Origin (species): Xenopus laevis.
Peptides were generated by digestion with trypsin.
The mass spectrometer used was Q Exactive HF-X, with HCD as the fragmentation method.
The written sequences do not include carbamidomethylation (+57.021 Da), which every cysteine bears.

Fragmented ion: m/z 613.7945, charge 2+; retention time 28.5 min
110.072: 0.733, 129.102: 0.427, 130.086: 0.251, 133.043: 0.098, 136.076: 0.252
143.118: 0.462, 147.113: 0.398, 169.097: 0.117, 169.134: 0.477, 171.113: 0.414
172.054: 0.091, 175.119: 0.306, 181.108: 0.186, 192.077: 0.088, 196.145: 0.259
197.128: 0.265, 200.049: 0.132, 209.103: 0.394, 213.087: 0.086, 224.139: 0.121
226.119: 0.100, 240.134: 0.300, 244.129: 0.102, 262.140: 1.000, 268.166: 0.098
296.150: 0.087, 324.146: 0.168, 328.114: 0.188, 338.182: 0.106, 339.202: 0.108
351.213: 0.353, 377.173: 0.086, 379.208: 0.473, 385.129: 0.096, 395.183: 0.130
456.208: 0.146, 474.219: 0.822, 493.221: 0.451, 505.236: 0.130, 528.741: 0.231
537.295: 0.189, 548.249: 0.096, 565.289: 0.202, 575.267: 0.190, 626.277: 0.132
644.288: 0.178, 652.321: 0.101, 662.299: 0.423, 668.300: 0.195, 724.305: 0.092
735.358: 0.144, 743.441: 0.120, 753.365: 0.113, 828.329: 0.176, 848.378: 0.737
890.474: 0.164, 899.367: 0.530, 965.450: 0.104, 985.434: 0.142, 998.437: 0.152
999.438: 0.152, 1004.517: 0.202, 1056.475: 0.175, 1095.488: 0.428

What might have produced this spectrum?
{"AVAHWSTPDDK": 0.99}

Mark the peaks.
110.072: imm. H
129.102: y1-H2O+
130.086: y1-NH3+
143.118: a2+
147.113: y1+
171.113: b2+
181.108: internal AH-CO
209.103: internal AH
213.087: internal PD
224.139: b3-H2O+
244.129: y2-H2O+
262.140: y2+
296.150: internal HW-CO
324.146: internal HW
328.114: internal PDD
351.213: a4+
379.208: b4+
395.183: internal AHW
456.208: y4-H2O+
474.219: y4+
493.221: y8++
528.741: y9++
537.295: a5+
565.289: b5+
575.267: y5+
644.288: y6-H2O+
652.321: b6+
662.299: y6+
735.358: b7-H2O+
753.365: b7+
848.378: y7+
965.450: b9+
985.434: y8+
1056.475: y9+

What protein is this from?
Fetuin-B (fetub.L, A0A1L8GA27), residues 241 to 251.

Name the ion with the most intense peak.
mz=262.140; ion=y2+; description=the last 2 residues (DK), charge 1+

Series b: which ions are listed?
b2, b4, b5, b6, b7 and b9.